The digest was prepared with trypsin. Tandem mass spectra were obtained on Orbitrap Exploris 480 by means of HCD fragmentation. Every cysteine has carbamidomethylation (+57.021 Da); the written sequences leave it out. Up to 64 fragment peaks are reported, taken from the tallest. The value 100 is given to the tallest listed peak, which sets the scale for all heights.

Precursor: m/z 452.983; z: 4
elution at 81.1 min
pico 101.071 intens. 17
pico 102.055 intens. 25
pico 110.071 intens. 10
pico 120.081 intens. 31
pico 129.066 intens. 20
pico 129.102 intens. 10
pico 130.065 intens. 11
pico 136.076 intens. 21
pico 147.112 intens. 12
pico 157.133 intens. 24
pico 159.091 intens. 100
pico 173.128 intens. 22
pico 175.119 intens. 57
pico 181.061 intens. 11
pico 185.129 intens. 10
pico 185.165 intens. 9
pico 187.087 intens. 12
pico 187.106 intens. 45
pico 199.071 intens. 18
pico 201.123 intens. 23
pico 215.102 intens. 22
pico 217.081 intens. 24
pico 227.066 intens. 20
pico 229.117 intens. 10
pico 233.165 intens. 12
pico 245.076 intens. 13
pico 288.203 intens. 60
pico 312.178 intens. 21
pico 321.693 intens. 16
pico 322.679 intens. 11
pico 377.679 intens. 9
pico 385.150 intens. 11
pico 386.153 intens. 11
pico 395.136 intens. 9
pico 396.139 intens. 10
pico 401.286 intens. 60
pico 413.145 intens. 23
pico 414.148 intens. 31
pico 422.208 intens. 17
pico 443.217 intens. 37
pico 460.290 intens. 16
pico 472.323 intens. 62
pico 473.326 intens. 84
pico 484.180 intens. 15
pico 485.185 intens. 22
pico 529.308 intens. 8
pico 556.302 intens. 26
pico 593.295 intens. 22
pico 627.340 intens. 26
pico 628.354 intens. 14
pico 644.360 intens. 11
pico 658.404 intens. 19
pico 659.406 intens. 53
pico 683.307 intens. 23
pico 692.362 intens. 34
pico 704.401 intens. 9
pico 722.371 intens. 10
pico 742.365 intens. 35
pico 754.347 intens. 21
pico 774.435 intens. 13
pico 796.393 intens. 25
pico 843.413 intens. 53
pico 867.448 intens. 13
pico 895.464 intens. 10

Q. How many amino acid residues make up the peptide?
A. Peptide length = 16 residues.

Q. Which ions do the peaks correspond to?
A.
175.12 y1
312.18 y2
443.22 y3
556.30 y4
627.34 y5
742.37 y6
843.41 y7
422.21 y7^2+
129.07 b2
754.35 b7
377.68 b7^2+
101.07 a2
102.06 imm(E)
110.07 imm(H)

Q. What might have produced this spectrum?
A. AGERPQDLVTDALMHR - 99%

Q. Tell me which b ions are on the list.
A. b2 and b7.

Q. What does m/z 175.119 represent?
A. Peak m/z 175.119 -> y1: the last residue (R), charge 1+.